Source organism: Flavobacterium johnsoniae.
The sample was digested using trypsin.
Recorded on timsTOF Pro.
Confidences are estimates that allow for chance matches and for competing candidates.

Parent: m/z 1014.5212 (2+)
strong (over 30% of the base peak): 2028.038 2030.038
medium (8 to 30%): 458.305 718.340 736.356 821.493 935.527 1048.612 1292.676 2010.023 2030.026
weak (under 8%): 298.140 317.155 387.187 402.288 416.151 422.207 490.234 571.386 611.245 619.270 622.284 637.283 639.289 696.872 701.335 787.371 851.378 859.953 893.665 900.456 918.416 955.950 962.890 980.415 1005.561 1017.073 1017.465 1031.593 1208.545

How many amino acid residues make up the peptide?
18 residues long.

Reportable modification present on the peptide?
No, none.

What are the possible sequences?
IDSYGTVDELNSYIGLIR
Assignment confidence: very high, 99%

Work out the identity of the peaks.
y4 (458.305) | y5 (571.386) | y7 (821.493) | y8 (935.527) | y9 (1048.612) | y11 (1292.676) | y16^2+ (900.456) | b6 (637.283) | b7 (736.356) | b8 (851.378) | b9 (980.415) | y9-NH3 (1031.593) | b3-H2O (298.140) | b6-H2O (619.270) | b7-H2O (718.340)

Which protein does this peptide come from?
Corrinoid adenosyltransferase (BKM63_01070, A0A1J7CW48), residues 28 to 45.